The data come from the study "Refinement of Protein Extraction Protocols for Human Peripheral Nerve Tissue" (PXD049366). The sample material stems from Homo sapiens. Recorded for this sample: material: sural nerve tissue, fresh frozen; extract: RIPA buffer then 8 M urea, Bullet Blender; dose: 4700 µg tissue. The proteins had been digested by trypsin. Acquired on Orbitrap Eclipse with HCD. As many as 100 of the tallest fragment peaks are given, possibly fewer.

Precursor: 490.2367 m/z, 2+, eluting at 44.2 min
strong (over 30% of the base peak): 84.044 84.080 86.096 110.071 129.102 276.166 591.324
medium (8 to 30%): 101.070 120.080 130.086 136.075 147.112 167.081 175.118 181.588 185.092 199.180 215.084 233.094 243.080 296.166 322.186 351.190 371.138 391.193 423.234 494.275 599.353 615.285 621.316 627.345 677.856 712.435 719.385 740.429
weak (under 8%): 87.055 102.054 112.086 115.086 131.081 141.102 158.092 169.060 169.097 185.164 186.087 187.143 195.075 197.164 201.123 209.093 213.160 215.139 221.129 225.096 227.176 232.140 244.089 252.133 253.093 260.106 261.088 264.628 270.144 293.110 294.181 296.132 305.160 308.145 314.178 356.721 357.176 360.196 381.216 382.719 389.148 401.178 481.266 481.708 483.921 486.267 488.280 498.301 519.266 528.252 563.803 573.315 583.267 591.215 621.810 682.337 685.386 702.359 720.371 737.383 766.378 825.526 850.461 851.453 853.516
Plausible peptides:
  EMQPATFR, confident
Monoisotopic mass: 978.4593 Da; Mass error: -0.5 ppm; Share of listed intensity explained: 35%; Bond coverage: 6 of 7; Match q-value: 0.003; Protein match: Asporin (ASPN, Q9BXN1); Protein positions: 358-365; Cleavage: one end was not made by the enzyme
Annotation:
84.044: immonium E-H2O
101.070: immonium Q
102.054: a1
112.086: immonium R-NH3
120.080: immonium F
158.092: y1-NH3
175.118: y1
233.094: a2
243.080: b2-H2O
252.133: internal PAT-H2O
261.088: b2
270.144: internal PAT
296.166: y5++
305.160: y2-NH3
322.186: y2
351.190: y6-H2O++
360.196: y6++
371.138: b3-H2O
389.148: b3
423.234: y3
494.275: y4
573.315: y5-H2O
591.324: y5
702.359: y6-NH3
719.385: y6